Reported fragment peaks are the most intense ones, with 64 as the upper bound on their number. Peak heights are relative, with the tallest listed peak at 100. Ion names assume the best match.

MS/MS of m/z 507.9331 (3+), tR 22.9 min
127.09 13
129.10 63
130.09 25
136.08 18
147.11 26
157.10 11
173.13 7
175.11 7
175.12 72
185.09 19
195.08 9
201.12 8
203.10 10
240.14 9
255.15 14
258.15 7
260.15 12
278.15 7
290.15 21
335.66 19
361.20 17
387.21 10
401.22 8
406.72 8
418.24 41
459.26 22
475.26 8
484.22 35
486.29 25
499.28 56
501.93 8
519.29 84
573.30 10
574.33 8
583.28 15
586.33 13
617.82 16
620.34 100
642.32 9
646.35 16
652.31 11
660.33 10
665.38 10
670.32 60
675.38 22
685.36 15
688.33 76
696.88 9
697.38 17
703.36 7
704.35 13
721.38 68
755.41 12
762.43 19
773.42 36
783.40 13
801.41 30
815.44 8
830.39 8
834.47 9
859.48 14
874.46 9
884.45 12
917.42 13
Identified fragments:
y1 +R 175.12
y2 +D 290.15
y3 +K 418.24
y4 +T 519.29
y4^2+ 260.15
y5 +T 620.34
y6 +T 721.38
y6^2+ 361.20
y7 +I 834.47
y11^2+ 646.35
y12^2+ +T 696.88
b6 688.33
b7 +I 801.41
y6-NH3 704.35
b4-H2O 484.22
b5-H2O 583.28
b6-H2O 670.32
b6-H2O^2+ 335.66
b7-H2O 783.40
b8-H2O 884.45
a2 203.10
a6 660.33
a7 773.42
precursor-H2O^3+ 501.93
internal-SI-CO 173.13
internal-SI 201.12
Possible identities:
1. ETDRVSITTTKDR [confident]
Mods: none
Molecular formula: C61H108N20O25
Monoisotopic mass: 1520.7794 Da
Backbone bonds with an ion: 9 of 12
Organism: Homo sapiens
Order taken from the database: D3-S6

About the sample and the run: Biological source: Homo sapiens. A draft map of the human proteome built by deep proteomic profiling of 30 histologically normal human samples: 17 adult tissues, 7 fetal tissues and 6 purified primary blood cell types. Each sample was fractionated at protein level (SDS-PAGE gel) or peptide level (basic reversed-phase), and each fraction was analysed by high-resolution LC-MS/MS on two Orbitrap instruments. Sample details: clinical group: histologically normal; time: fetal; material: heart; extract: basic reversed-phase peptide fractionation; method: basic reversed-phase fractionation, LTQ Orbitrap Elite; fraction: 02. The peptides result from digestion with trypsin. Ion dissociation was performed by HCD.